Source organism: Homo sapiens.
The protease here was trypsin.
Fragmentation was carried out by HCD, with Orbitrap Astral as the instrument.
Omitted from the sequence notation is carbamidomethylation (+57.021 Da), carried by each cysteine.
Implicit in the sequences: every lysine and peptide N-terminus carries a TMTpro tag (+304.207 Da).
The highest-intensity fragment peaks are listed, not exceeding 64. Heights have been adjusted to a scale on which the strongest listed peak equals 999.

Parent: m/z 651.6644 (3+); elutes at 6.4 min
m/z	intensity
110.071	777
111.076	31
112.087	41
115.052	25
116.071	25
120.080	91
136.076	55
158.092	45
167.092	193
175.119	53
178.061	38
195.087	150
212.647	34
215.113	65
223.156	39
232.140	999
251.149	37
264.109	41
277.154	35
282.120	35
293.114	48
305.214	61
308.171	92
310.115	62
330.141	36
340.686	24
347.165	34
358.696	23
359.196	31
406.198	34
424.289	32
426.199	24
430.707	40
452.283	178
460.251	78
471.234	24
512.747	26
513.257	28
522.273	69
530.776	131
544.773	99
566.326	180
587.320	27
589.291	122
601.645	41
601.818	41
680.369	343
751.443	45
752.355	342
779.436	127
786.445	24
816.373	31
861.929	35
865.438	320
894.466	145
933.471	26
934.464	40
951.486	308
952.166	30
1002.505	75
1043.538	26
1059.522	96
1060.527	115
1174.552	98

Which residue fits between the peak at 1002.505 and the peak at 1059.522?
A residue mass of 57.021, that of glycine (G), matches the observed gap of 57.017.

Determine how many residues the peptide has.
Residues: 14.

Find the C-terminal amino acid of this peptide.
Residue: arginine (R).

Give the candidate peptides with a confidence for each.
FNNVDGHLYELDGR - 99%

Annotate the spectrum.
ion	m/z
Imm-H	110.071
Imm-H 13C	111.076
Imm-R-NH3	112.087
Imm-F	120.080
Imm-Y	136.076
y_1-NH3	158.092
internal-GH-CO	167.092
y_1	175.119
internal-GH	195.087
y_2-NH3	215.113
internal-HL-CO	223.156
y_2	232.140
internal-HL	251.149
internal-LY	277.154
internal-YE	293.114
tag ion	305.214
internal-GHL	308.171
internal-DGH	310.115
y_3-NH3	330.141
y_3	347.165
internal-LYE	406.198
a_1	424.289
b_1	452.283
y_4	460.251
internal-GHLY	471.234
b_7(2+)	544.773
b_2	566.326
y_5	589.291
b_3	680.369
a_4	751.443
y_6	752.355
b_4	779.436
y_7	865.438
b_5	894.466
b_6-H2O	933.471
b_6-NH3	934.464
b_6	951.486
y_8	1002.505
y_9	1059.522
y_9 13C	1060.527
y_10	1174.552

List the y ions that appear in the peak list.
y1, y2, y3, y4, y5, y6, y7, y8, y9 and y10.